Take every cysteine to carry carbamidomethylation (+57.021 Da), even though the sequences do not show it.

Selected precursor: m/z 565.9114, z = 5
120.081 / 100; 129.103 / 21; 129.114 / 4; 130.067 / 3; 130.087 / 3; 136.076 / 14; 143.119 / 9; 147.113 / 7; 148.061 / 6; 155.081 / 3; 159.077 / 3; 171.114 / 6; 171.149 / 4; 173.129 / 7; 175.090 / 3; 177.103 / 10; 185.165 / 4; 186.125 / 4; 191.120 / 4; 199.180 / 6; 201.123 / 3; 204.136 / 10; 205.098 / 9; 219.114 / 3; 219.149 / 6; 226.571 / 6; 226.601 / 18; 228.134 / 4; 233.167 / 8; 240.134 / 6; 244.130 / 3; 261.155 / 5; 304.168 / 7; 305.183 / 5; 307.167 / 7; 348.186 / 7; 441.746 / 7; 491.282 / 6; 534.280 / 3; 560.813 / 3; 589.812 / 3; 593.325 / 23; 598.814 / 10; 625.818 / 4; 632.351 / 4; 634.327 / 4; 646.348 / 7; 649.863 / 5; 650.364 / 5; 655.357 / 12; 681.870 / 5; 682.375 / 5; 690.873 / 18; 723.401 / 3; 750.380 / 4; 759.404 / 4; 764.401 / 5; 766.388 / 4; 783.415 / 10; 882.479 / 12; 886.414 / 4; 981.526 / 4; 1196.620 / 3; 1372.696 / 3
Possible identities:
#1 EKELAN[Ammonia-loss]GRLAMLAFLGFVVQHNVTGK 35%
Interpreted peaks: 147.113 y1, 204.136 y2, 305.183 y3, 655.357 y6, 783.415 y7, 882.479 y8, 441.746 y8 2+, 491.282 y9 2+, 593.325 y11 2+, 649.863 y12 2+, 723.401 y13 2+, 1196.620 b11, 598.814 b11 2+, 690.873 b13 2+, 764.401 b14 2+, 129.103 y1-H2O, 130.087 y1-NH3, 186.125 y2-H2O, 766.388 y7-NH3, 240.134 b2-H2O, 589.812 b11-H2O 2+, 646.348 b12-H2O 2+, 681.870 b13-H2O 2+, 143.119 int LG-CO, 159.077 int TG, 171.114 int LG, 173.129 int VT-CO, 177.103 int GF-CO, 191.120 int AF-CO, 201.123 int VT, 205.098 int GF, 219.114 int AF, 228.134 int VQ, 304.168 int GFV, 120.081 imm. F, 129.114 imm. R, 650.364 y12 2+ 13C, 682.375 b13-H2O 2+ 13C

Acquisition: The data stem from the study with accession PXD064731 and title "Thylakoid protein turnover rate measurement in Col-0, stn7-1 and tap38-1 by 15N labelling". Organism: Arabidopsis thaliana. The study asks how state transitions affect thylakoid protein turnover in Arabidopsis. In vivo 15N labelling was used to measure turnover rates in wild type Col-0 and in stn7-1 and tap38-1 knockout mutants, which are locked in State I and State II respectively. Only two wild-type runs, at labelling time points T0 and T1, are present here. Recorded for this sample: strain: Col-0; genotype: wild type; treatment: 15N metabolic labelling. The digest was prepared with trypsin. Fragment spectra were generated by HCD and measured on Orbitrap Exploris 240.